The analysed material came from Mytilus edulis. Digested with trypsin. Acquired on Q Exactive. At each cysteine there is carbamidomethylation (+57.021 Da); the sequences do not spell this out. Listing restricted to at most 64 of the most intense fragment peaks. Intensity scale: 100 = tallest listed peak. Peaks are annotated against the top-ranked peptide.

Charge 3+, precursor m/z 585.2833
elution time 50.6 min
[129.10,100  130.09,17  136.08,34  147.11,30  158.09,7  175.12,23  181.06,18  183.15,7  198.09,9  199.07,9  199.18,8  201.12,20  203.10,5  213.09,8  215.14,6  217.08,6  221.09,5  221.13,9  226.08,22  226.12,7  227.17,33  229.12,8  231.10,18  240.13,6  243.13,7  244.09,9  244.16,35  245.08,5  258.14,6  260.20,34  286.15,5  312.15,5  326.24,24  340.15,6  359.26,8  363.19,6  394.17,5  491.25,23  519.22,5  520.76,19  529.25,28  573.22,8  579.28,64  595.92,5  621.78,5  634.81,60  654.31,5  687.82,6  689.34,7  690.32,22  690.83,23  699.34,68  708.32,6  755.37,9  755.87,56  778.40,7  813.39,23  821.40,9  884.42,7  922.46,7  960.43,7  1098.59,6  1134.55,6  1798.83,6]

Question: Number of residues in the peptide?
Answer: Length: 14 residues.

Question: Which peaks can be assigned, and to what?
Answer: imm. Y 136.08, y1-NH3 158.09, y1 175.12, internal DI-CO 201.12, internal ET-CO 203.10, internal ET-H2O 213.09, internal IE-CO 215.14, b2-H2O 226.08, internal DI 229.12, internal ET 231.10, internal IE 243.13, b2 244.09, internal ER 286.15, b3-NH3 340.15, y3 363.19, y4 491.25, y8++ 520.76, precursor-H2O+++ 579.28, y10++ 634.81, y5 654.31, b11-NH3++ 687.82, y11-H2O++ 690.32, y11-NH3++ 690.83, y11++ 699.34, y6 755.37, y12++ 755.87, y13++ 813.39, y7 884.42

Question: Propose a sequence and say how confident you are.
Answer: QDIEVERETYQTSR (0.99)

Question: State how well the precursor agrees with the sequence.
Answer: We calculate m/z 585.2832, so the error is +0.1 ppm.

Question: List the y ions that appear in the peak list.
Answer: y1, y3, y4, y5, y6, y7, y8, y10, y11, y12 and y13.